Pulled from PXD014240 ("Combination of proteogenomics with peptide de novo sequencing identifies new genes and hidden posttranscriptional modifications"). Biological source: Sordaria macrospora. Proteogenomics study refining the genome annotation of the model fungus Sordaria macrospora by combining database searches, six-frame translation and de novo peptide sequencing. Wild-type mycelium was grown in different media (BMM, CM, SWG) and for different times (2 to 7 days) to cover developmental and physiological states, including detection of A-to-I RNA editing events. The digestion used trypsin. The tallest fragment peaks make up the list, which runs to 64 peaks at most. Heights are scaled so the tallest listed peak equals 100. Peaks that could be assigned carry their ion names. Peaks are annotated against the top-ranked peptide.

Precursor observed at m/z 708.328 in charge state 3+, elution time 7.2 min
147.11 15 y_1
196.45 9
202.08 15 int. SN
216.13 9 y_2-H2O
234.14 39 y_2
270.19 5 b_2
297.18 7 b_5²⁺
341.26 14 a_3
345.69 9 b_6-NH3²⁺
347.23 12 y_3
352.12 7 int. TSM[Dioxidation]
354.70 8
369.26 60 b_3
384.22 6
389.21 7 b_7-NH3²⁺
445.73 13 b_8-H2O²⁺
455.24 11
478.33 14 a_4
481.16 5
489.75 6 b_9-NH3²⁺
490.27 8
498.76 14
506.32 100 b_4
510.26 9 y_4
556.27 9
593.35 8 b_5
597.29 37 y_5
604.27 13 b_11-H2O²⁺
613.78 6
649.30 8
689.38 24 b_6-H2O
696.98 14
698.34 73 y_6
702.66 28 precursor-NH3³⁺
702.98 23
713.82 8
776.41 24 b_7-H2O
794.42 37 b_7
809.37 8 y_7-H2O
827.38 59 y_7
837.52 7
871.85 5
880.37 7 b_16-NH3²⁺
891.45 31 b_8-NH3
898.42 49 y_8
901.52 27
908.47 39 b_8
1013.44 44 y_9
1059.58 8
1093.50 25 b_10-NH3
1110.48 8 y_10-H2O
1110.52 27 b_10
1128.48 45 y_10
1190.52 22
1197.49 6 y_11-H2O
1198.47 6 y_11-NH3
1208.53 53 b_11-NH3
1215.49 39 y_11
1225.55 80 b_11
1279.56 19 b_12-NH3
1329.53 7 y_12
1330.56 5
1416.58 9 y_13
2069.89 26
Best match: RLVHSNSNSDDAETSM[Dioxidation]ISK
Reliability: highly likely
Elemental formula: C83H139N27O36S | Calculated monoisotopic mass: 2121.9597 Da | Bonds covered: 17 of 18 | Stretches of unproven order: R1-L2